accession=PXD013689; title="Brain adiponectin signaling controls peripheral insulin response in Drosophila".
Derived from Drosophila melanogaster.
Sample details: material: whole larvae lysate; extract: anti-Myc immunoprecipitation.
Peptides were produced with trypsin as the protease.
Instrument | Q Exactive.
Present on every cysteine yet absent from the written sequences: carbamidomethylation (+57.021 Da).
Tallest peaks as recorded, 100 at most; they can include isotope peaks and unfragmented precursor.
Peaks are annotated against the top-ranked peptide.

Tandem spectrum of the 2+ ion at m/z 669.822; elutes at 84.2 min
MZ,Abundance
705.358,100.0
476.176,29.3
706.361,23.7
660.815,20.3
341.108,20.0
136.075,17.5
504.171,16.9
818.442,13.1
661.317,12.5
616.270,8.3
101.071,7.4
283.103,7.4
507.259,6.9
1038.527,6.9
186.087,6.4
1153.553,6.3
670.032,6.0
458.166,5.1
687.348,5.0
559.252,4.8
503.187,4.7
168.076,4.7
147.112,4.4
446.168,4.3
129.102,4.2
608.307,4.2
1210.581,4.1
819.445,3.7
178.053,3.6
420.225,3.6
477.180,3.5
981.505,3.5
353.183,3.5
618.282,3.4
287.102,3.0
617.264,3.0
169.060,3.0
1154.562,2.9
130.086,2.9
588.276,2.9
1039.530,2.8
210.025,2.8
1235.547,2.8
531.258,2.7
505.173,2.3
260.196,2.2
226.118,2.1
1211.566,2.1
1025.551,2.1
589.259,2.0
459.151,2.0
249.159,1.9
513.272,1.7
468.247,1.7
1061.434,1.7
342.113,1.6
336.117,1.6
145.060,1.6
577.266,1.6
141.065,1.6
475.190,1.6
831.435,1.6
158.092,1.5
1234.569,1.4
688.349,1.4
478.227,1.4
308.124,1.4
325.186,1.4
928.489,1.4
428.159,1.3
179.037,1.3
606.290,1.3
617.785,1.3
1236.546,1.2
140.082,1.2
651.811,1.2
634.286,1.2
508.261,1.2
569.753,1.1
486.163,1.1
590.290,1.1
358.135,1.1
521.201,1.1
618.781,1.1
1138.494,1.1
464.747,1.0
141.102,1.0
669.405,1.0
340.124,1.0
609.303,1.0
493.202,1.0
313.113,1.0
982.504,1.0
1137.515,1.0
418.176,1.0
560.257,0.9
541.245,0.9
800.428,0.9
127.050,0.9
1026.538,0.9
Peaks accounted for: 705.358 -> y6+ | 706.361 -> y6+ isotope | 660.815 -> precursor-H2O++ | 341.108 -> b4-NH3+ | 136.075 -> imm. Y | 504.171 -> b5-NH3+ | 818.442 -> y7+ | 661.317 -> precursor-H2O++ isotope | 616.270 -> b6-H2O+ | 101.071 -> a1+ | 283.103 -> b3-H2O+ | 507.259 -> y4+ | 1038.527 -> y9+ | 186.087 -> b2+ | 1153.553 -> y10+ | 687.348 -> y6-H2O+ | 559.252 -> int PTSCL | 503.187 -> b5-H2O+ | 168.076 -> b2-H2O+ | 147.112 -> y1+ | 446.168 -> int PTSC | 129.102 -> y1-H2O+ | 608.307 -> y5+ | 1210.581 -> y11+ | 819.445 -> y7+ isotope | 420.225 -> y3+ | 981.505 -> y8+ | 353.183 -> y6++ | 169.060 -> b2-NH3+ | 1154.562 -> y10+ isotope | 130.086 -> y1-NH3+ | 1039.530 -> y9+ isotope | 505.173 -> b5-NH3+ isotope | 260.196 -> y2+ | 1061.434 -> b10-H2O+ | 342.113 -> b4-NH3+ isotope | 336.117 -> int N[+0.9840]GY | 158.092 -> a2+ | 688.349 -> y6-H2O+ isotope | 606.290 -> a6+ | 634.286 -> b6+ | 508.261 -> y4+ isotope | 590.290 -> y5-H2O+ | 358.135 -> b4+ | 521.201 -> b5+ | 340.124 -> b4-H2O+ | 493.202 -> a5+ | 982.504 -> y8+ isotope | 560.257 -> int PTSCL isotope | 800.428 -> y7-H2O+
Rank 1: QGN[+0.9840]GYIPTSCLK [almost certain]
Molecular formula: C57H91N15O20S
Explained intensity: 75%
Cleavages seen: 11 of 11
From protein: Troponin C, isoform 2 (TpnC47D, P47948)
Residues: 102-113
Taxon: Drosophila melanogaster
Stretches of unproven order: none